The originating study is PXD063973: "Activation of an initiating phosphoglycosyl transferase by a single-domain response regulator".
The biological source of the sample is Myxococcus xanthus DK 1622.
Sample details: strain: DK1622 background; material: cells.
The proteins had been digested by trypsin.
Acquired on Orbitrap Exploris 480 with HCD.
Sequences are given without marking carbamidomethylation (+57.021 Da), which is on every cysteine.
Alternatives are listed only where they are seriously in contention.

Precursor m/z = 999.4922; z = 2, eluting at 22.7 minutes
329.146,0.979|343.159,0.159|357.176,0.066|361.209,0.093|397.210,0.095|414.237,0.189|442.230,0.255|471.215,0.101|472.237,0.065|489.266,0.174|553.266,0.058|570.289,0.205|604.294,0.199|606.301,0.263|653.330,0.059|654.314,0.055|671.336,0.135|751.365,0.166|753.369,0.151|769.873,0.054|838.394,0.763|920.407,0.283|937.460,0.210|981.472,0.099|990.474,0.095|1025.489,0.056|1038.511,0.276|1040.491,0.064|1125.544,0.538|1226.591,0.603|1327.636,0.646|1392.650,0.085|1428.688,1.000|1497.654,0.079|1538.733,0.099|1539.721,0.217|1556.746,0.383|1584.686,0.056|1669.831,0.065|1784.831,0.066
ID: VNDLQTTTSTVSFDQDVK [high]
Elemental formula: C84H136N22O34
Precursor mass error: +5.5 ppm
Source protein: Peptidase, S8A (Subtilisin) subfamily (MXAN_0653, Q1DEK2)
Position in protein: 185-202
Order taken from the database: V1-D3, D16-K18
What each peak is:
361.21 → y3
489.27 → y4
604.29 → y5
751.37 → y6
838.39 → y7
937.46 → y8
1038.51 → y9
1125.54 → y10
1226.59 → y11
1327.64 → y12
1428.69 → y13
1556.75 → y14
1669.83 → y15
329.15 → b3
442.23 → b4
570.29 → b5
671.34 → b6
472.24 → y4-17
1538.73 → y14-18
1539.72 → y14-17
769.87 → y14-18^2+
553.27 → b5-17
653.33 → b6-18
654.31 → b6-17
414.24 → a4
990.47 → prec-18^2+
343.16 → NDL internal
357.18 → DLQ internal
Probable co-eluting peptide: SAPASSGGGGGGDGMVFPNYGR (2+, m/z 999.44): y5 606.30, y6 753.37, y16 1497.65, y17 1584.69